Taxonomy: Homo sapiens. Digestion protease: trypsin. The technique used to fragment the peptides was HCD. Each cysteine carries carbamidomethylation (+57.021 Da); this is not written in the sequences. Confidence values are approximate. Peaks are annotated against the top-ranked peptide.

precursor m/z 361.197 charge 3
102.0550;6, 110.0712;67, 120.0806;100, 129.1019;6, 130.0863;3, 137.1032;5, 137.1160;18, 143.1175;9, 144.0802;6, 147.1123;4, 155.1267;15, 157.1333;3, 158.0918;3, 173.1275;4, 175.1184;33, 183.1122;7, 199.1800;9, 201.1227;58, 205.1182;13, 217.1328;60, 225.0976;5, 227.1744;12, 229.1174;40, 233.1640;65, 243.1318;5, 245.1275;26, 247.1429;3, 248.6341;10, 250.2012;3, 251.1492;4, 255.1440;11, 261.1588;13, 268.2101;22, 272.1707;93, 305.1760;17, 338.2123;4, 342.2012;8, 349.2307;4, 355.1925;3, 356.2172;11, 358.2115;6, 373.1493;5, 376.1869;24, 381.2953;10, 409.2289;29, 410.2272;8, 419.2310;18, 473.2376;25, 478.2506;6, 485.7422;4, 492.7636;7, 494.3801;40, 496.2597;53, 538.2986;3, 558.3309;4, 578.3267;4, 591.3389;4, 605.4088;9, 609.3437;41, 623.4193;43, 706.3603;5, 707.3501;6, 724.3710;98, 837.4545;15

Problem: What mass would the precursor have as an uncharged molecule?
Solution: Using (m/z − 1.00728) × 3, the mass is 1080.569 Da.

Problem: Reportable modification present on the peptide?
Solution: No.

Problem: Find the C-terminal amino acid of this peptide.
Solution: Arginine [R].

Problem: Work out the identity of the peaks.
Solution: 175.1184: y1, 272.1707: y2, 409.2289: y3, 205.1182: y3++, 496.2597: y4, 248.6341: y4++, 609.3437: y5, 305.1760: y5++, 724.3710: y6, 837.4545: y7, 419.2310: y7++, 492.7636: y8++, 245.1275: b2, 358.2115: b3, 473.2376: b4, 158.0918: y1-NH3, 255.1440: y2-NH3, 478.2506: y4-H2O, 591.3389: y5-H2O, 706.3603: y6-H2O, 707.3501: y6-NH3, 410.2272: y7-H2O++, 217.1328: a2, 355.1925: parent-H2O+++, 173.1275: int. LS-CO, 183.1122: int. LS-H2O, 201.1227: int. LS, 225.0976: int. SH, 229.1174: int. LD, 233.1640: int. FL-CO, 261.1588: int. FL, 342.2012: int. LDL, 376.1869: int. FLD, 110.0712: immonium H, 120.0806: immonium F

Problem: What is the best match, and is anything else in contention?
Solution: PFLDLSHPR
ID confidence: secure

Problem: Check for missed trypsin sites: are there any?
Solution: No.

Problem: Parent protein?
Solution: ATP-binding cassette sub-family D member 3 (ABCD3, P28288), residues 336 to 344.

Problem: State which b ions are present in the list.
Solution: b2, b3 and b4.